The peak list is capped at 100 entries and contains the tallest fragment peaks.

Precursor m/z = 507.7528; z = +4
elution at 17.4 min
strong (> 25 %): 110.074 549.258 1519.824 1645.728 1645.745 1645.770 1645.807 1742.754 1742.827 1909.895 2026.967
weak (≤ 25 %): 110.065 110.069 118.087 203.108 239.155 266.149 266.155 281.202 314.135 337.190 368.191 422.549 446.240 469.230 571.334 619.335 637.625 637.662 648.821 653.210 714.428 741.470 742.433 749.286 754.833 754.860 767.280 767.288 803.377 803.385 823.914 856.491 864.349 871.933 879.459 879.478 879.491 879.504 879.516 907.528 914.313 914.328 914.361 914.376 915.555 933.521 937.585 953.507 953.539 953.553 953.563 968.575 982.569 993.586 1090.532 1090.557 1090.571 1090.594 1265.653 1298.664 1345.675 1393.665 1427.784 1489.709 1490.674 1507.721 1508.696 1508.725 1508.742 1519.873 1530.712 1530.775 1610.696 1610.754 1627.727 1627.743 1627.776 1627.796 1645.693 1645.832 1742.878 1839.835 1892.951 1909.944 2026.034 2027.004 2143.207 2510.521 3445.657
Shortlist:
1. HPDRIIFPNHACEDPPAV - very high
Chemical formula: C90H134N26O26S | Matched intensity: 30% | Bonds covered: 9 of 17 | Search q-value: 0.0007 | Precursor neutral mass: 2026.982 Da | Order not shown by the fragments: H1-I5, I6-F7, P8-N9, H10-A11, C12-E13
Fragment annotation:
110.069,immonium H
118.087,y(1)
266.149,int. PPA
549.258,b(14)³⁺
619.335,b(5)
637.625,b(17)³⁺
714.428,b(6)-H2O
871.933,b(15)²⁺
879.478,b(7)
1090.571,b(9)
1298.664,b(11)
1530.712,b(13)
1627.743,b(14)-H2O
1645.745,b(14)
1742.827,b(15)
1839.835,b(16)
1892.951,b(17)-H2O

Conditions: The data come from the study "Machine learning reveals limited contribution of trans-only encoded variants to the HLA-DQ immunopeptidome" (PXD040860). Taxonomy: Homo sapiens. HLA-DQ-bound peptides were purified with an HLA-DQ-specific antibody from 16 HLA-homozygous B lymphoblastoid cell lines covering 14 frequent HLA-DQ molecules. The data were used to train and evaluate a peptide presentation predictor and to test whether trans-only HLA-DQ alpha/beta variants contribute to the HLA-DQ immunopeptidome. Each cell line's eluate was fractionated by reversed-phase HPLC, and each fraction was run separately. Enzyme: none (no digestion step). Spectrometer: TripleTOF 5600.